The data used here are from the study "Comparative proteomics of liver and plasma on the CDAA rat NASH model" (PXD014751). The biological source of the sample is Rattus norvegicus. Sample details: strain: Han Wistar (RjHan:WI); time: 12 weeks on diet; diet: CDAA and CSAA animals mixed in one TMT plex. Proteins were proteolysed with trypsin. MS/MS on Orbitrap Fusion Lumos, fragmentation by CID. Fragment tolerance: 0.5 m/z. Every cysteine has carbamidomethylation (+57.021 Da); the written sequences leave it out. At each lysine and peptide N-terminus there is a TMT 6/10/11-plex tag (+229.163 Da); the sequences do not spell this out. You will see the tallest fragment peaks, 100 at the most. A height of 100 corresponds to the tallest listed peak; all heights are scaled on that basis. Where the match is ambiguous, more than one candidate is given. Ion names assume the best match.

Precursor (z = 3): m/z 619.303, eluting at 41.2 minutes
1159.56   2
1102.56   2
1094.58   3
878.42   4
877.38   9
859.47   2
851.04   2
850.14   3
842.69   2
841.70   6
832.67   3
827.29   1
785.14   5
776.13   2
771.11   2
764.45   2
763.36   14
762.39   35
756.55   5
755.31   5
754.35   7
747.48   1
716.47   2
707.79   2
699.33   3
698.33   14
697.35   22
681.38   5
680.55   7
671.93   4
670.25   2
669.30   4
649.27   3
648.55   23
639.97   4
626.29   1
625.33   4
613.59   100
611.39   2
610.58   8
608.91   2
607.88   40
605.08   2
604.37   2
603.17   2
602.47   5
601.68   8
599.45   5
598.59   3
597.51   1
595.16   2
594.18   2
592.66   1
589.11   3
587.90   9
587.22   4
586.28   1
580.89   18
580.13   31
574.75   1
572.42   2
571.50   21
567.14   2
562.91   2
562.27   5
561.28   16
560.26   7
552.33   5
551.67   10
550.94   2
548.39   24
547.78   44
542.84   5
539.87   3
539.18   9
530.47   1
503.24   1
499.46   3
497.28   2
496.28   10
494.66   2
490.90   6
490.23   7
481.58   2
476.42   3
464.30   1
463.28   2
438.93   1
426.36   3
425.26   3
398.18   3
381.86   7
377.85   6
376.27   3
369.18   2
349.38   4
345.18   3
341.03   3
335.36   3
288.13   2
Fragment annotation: 613.59 = prec-H2O^3; 547.78 = b8^2; 762.39 = y6; 580.13 = y10^2; 648.55 = y11^2; 697.35 = b4; 571.50 = y10-H2O^2; 561.28 = b13^3; 763.36 = y6 M+1; 496.28 = y4; 551.67 = y9^2; 539.18 = b8-NH3^2 or b8-H2O^2; 877.38 = y7; 754.35 = b5; 560.26 = b3; 490.23 = b7^2; 878.42 = y7 M+1; 625.33 = y5; 1094.58 = b8; 345.18 = b1; 425.26 = y3; 497.28 = y4 M+1; 716.47 = b11^2; 1102.56 = y9; 1159.56 = y10; 626.29 = y5 M+1
Candidates, best first:
* DTNHGPQN[Deamidated]HEAHLR (confidence 0.98)
Share of listed intensity explained: 55%
Bond coverage: 10 of 13
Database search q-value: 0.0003
Observed mass: 1854.887 Da
Order not fixed by the main ion series: T2-N3, P6-Q7, H12-L13